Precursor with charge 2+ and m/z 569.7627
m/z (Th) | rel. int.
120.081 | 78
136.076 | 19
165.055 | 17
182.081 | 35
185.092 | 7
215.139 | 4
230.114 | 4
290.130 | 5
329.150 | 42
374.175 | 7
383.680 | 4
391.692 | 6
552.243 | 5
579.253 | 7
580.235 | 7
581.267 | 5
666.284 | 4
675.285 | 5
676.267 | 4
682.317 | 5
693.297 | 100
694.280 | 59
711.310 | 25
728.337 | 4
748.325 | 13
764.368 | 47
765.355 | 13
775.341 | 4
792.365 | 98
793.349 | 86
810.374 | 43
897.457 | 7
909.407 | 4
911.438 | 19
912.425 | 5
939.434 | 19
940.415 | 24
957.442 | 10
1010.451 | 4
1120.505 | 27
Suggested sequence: QTETHNVFY
Match confidence: 0.98
Modified residues: none
Molecular formula: C51H71N13O17
Theoretical neutral mass: 1137.5091 Da
Mass error: +1.5 ppm
Cleavages seen: 5 of 8
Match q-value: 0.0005
From protein: Interleukin-13 receptor subunit alpha-1 (IL13RA1, P78552)
Position in protein: 268-276
Protein's organism: Homo sapiens
Precursor neutral mass: 1137.511 Da
Annotated peaks: b6-H2O+ 693.30, b7-H2O+ 792.37, b7-NH3+ 793.35, F immonium 120.08, b6-NH3+ 694.28, b7+ 810.37, y2+ 329.15, y1+ 182.08, b6+ 711.31, b8-NH3+ 940.42, b8-H2O+ 939.43, Y immonium 136.08, b8+ 957.44, b5-NH3+ 580.24, b5-H2O+ 579.25, b5-H2O++ 290.13, y7+ 909.41, y8+ 1010.45, b2+ 230.11

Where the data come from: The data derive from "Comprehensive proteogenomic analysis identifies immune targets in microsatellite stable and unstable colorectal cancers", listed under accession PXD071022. The biological source of the sample is Homo sapiens. Experimental condition: material: primary tumor tissue (colon); clinical group: colorectal signet ring cell carcinoma; extract: HLA class I peptides (W6/32 immunoprecipitation). No protease was added before measurement. The instrument was Orbitrap Ascend.